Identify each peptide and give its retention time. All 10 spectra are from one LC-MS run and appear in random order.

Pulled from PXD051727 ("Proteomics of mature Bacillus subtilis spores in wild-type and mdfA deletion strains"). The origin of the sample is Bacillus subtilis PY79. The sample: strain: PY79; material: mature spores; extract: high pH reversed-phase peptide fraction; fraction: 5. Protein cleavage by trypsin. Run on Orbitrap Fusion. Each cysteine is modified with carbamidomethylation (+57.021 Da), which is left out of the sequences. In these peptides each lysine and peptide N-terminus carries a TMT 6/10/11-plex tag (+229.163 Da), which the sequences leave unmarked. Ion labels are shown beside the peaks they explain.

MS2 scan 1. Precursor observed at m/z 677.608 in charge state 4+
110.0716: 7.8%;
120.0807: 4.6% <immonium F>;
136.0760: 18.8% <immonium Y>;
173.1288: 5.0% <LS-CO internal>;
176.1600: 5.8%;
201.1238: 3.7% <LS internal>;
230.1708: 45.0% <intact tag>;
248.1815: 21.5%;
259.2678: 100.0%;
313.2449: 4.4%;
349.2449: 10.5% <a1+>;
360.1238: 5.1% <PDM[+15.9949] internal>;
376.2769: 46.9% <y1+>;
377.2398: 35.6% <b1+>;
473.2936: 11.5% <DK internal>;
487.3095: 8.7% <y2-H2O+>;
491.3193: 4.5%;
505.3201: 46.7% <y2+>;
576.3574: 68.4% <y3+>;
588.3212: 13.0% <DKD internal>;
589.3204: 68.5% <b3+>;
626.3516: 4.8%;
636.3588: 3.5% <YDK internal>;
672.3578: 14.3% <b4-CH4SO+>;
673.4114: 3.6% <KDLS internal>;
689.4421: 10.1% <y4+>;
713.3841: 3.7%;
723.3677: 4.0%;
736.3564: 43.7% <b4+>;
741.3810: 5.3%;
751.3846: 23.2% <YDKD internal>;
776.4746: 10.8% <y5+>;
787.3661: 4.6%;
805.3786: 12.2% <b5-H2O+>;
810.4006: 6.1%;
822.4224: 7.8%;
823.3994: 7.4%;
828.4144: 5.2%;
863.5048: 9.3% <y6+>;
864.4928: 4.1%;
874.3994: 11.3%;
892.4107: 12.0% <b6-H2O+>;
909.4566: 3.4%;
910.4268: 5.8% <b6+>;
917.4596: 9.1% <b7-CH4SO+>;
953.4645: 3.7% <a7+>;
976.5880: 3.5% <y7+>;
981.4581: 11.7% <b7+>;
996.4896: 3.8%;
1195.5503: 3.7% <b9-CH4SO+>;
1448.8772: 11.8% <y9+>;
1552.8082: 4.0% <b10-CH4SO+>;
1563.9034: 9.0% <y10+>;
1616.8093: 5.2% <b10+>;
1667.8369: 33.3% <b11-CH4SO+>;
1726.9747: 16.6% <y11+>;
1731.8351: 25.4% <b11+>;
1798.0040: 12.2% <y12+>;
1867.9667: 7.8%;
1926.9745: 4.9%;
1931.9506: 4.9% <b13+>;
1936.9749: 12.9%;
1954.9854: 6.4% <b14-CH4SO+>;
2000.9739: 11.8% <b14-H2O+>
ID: FPDM[+15.9949]SSAYDKDLSSLAEK (very high)
Retention time: 70.9 min

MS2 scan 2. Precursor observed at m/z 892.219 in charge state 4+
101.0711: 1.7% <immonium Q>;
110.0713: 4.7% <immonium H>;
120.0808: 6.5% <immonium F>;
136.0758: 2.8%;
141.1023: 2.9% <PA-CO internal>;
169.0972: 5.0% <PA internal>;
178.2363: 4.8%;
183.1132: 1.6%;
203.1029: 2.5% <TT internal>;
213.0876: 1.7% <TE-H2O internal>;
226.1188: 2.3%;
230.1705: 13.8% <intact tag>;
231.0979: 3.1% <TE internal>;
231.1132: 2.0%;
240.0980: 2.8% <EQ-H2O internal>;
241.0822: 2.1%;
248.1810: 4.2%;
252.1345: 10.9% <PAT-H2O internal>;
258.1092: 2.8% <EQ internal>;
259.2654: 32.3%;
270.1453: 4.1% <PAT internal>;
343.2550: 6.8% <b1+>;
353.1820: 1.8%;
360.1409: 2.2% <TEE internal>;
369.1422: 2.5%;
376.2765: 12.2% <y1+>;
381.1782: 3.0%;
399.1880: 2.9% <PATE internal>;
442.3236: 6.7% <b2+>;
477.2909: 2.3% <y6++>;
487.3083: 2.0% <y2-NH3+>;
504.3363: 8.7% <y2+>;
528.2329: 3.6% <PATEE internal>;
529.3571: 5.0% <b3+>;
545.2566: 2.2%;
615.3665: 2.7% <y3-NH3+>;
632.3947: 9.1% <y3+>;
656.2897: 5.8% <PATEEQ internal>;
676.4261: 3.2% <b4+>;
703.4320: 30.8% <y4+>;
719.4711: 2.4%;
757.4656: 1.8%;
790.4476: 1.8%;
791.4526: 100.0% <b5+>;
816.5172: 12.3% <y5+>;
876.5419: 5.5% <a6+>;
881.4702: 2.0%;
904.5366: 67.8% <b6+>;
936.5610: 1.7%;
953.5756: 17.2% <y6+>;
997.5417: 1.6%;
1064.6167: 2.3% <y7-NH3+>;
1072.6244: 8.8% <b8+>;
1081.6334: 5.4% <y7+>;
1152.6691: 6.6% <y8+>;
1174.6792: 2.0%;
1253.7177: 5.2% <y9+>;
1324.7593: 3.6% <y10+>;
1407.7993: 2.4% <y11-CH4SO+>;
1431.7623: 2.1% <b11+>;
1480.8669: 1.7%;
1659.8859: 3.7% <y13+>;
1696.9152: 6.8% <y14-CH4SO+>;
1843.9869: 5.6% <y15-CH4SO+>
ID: LVSFDIPATEEQVFTTSM[+15.9949]ATAQHIAQQK (very high)
Retention time: 99.8 min

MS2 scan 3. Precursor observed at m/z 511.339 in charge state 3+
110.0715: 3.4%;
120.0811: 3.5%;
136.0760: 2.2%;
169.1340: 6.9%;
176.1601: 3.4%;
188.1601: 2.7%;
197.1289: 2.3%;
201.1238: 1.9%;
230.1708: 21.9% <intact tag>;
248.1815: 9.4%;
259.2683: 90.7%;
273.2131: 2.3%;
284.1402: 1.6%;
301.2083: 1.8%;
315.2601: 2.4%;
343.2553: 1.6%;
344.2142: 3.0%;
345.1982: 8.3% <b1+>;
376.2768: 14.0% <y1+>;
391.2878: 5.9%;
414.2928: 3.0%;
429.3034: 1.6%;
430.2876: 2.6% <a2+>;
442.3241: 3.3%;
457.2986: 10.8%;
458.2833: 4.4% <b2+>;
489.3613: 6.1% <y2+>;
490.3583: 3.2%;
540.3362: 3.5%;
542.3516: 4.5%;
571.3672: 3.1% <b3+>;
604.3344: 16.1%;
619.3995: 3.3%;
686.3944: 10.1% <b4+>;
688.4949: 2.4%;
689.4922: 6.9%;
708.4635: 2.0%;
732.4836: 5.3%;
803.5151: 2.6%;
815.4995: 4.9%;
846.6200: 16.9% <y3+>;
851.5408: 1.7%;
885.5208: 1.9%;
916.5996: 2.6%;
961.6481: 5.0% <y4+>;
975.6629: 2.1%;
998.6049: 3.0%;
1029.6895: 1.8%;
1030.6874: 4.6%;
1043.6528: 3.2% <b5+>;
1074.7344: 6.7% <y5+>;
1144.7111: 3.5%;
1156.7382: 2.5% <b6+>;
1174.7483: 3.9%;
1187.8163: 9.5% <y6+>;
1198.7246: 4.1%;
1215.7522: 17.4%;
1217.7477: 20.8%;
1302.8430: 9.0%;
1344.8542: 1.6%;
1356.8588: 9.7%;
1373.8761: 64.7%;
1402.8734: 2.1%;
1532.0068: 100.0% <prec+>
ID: DIIDKLK (very high)
Retention time: 63.0 min

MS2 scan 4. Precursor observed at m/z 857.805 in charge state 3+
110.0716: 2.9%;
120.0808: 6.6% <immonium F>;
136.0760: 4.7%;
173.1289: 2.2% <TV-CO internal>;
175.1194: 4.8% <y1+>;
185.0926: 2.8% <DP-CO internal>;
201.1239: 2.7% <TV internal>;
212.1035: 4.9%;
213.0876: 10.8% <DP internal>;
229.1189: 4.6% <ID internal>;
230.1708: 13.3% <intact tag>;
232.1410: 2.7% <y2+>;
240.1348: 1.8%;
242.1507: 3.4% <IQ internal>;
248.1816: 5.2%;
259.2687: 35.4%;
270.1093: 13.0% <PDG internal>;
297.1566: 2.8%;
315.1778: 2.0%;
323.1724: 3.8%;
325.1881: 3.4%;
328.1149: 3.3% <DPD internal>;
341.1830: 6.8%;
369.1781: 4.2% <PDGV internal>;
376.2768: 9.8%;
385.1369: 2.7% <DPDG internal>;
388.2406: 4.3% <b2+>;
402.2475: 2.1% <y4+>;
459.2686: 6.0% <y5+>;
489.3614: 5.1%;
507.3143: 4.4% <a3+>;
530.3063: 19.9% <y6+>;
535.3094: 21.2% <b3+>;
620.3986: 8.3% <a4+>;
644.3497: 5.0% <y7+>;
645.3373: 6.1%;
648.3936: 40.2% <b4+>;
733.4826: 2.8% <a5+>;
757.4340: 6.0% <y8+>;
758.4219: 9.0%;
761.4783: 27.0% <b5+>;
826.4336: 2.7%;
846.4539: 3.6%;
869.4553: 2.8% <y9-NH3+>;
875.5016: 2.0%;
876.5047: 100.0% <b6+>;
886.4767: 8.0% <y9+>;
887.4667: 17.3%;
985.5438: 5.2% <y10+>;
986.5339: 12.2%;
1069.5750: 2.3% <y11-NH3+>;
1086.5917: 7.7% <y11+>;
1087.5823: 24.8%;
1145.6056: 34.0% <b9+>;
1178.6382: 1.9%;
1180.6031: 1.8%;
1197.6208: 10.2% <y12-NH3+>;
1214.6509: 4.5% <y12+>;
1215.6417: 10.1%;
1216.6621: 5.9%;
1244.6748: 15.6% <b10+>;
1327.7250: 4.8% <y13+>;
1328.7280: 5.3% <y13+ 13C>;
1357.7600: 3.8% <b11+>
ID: GTFIIDPDGVIQTVEINAGGIGR (very high)
Retention time: 111.2 min

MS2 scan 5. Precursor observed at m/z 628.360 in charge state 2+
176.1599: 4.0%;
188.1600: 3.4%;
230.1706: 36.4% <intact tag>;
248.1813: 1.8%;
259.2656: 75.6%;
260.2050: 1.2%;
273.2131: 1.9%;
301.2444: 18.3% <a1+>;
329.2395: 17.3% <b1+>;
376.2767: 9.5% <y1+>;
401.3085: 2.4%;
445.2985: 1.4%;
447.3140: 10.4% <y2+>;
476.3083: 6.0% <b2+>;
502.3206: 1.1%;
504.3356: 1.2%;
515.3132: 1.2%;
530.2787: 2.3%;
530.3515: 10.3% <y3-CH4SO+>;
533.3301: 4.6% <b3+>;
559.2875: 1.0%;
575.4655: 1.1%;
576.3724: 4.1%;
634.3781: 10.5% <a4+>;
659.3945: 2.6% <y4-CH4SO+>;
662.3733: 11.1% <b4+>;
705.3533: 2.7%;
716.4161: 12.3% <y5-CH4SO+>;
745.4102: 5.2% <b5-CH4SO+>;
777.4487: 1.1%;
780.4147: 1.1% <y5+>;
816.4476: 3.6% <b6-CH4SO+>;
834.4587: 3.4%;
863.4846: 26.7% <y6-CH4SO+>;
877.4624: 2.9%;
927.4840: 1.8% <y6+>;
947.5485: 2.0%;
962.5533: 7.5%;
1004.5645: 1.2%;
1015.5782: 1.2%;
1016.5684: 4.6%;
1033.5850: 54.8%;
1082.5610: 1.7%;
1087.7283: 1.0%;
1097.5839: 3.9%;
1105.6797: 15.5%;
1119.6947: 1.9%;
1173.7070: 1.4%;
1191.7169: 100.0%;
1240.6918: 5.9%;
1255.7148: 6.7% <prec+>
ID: VFGEM[+15.9949]AK (very high)
Retention time: 41.8 min

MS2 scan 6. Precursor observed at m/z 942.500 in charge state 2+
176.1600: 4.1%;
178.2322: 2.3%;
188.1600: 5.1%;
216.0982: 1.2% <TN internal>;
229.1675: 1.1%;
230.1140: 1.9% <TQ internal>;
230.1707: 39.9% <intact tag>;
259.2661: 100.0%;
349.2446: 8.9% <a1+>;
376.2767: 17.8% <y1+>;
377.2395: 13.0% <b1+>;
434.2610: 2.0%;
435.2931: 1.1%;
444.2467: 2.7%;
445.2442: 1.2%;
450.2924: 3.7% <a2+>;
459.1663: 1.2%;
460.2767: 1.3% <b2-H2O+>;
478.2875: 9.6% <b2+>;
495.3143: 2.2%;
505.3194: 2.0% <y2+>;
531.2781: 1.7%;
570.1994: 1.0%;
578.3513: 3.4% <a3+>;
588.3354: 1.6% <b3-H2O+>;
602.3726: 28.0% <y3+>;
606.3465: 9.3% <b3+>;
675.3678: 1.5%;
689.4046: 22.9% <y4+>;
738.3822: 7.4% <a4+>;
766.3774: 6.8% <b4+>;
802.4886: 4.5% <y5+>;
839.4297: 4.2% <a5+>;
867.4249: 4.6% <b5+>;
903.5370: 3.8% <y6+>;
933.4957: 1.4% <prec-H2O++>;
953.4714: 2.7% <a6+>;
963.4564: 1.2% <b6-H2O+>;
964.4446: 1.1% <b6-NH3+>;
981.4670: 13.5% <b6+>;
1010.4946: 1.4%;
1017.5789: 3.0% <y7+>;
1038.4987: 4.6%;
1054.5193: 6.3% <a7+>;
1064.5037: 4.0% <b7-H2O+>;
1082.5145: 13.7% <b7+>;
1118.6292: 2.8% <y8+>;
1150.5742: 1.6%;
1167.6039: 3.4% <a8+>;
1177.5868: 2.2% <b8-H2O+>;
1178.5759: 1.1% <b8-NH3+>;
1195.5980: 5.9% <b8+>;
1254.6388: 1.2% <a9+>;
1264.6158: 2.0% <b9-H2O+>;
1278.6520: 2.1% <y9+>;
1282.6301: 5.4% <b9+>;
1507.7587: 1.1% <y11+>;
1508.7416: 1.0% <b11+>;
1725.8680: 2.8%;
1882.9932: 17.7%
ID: FTQCTNTISPEK (very high)
Retention time: 46.6 min

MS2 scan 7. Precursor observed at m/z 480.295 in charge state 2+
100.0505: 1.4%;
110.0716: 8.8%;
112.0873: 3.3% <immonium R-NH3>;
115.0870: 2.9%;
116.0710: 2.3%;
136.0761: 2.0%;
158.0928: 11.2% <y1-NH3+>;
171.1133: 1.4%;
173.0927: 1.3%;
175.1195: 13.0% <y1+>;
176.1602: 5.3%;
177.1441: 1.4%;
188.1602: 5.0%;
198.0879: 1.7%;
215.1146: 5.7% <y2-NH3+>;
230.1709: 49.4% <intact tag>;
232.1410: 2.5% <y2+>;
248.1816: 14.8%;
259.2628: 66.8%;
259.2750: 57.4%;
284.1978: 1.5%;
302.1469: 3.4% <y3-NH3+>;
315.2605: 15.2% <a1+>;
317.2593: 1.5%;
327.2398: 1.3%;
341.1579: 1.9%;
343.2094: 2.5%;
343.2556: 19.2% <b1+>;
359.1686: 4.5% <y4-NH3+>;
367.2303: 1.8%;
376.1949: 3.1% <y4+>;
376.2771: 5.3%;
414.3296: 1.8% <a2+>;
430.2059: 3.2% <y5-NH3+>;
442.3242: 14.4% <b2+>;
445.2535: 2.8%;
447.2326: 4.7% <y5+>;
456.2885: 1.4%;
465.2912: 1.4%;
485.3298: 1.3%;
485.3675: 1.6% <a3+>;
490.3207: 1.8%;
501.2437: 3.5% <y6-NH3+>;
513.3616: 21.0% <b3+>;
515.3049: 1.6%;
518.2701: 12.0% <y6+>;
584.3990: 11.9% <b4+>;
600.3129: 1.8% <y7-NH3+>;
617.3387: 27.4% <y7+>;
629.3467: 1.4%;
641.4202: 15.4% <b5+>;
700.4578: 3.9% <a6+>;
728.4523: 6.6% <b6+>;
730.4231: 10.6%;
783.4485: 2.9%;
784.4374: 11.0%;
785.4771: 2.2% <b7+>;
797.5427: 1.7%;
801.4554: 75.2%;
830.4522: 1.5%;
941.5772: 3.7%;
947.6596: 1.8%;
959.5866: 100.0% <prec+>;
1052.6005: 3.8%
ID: IVAAGSGR (very high)
Retention time: 22.7 min

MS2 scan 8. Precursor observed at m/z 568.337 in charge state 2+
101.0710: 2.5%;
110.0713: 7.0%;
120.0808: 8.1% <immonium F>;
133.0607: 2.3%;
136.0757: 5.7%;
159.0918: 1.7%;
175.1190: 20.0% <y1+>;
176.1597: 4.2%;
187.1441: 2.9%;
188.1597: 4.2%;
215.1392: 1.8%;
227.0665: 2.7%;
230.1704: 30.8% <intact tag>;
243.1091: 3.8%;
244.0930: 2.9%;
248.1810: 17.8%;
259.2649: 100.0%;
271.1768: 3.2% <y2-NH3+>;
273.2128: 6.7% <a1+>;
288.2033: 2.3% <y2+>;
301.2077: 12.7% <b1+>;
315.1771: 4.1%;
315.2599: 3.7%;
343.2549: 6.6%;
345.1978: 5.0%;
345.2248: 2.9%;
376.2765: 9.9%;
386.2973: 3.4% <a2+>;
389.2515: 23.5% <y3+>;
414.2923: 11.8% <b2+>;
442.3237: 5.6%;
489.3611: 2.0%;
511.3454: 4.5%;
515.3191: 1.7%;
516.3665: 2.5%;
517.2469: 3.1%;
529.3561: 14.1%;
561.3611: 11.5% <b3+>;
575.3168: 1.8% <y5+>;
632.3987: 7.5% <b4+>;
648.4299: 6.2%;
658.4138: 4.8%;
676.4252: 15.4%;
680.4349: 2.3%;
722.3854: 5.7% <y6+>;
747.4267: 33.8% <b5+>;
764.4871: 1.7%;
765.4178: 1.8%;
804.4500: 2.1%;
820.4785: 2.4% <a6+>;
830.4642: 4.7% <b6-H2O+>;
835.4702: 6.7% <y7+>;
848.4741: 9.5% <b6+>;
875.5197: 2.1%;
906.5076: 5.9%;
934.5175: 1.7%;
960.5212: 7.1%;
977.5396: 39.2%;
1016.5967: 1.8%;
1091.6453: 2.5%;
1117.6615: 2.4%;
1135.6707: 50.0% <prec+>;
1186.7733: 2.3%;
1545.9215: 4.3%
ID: AIFADTLR (very high)
Retention time: 58.0 min

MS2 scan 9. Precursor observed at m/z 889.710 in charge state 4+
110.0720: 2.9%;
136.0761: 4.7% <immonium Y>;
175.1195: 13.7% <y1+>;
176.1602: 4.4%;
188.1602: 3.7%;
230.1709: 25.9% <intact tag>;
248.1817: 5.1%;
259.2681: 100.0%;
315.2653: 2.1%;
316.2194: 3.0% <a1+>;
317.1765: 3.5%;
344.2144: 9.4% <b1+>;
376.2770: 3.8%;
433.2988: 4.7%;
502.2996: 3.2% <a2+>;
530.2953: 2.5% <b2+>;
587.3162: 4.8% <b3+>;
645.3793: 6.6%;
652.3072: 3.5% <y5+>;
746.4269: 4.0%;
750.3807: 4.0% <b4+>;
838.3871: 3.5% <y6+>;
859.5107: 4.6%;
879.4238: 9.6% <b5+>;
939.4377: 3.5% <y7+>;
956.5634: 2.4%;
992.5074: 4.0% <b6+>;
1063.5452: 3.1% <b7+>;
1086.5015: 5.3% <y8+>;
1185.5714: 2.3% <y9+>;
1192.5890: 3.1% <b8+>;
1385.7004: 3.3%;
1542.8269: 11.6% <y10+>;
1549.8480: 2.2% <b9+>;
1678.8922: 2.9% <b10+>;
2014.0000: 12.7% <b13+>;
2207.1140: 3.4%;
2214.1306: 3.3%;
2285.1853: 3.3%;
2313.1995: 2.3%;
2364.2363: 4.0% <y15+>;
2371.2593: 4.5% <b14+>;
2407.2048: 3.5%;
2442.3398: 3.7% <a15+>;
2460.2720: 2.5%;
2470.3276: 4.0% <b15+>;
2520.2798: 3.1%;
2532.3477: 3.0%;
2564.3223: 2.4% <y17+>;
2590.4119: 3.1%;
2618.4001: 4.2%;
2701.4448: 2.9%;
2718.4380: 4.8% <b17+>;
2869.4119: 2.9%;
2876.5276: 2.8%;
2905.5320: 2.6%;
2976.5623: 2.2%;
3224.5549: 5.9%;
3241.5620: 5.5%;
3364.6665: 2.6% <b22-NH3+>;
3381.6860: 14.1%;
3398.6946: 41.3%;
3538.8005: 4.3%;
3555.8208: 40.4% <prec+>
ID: NWGYELAEKEYGDKVFTWAQYDR (very high)
Retention time: 88.3 min

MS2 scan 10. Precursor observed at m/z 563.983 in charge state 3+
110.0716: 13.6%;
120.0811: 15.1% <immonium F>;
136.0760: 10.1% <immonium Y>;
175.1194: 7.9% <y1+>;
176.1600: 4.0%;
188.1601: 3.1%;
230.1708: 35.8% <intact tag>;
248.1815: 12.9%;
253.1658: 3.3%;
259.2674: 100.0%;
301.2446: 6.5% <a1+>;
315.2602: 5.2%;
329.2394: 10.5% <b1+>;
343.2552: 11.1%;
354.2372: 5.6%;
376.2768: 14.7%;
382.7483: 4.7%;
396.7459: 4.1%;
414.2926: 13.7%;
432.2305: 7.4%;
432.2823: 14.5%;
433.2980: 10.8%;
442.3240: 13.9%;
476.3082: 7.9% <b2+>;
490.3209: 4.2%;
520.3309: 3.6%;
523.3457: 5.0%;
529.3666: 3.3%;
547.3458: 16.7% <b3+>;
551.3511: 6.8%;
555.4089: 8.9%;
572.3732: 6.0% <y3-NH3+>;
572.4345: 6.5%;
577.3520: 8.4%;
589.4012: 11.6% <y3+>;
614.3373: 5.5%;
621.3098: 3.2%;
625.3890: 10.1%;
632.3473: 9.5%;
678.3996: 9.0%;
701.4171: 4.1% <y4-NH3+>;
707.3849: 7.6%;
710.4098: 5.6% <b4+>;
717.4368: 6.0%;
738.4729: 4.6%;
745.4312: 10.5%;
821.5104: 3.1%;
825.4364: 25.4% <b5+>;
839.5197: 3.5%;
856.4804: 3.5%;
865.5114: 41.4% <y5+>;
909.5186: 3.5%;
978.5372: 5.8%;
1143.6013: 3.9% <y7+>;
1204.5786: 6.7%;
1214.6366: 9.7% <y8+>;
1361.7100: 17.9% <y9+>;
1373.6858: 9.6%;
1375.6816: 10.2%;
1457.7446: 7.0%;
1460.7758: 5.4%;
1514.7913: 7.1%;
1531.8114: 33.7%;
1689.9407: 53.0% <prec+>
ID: VFAYDFEGKR (very high)
Retention time: 59.1 min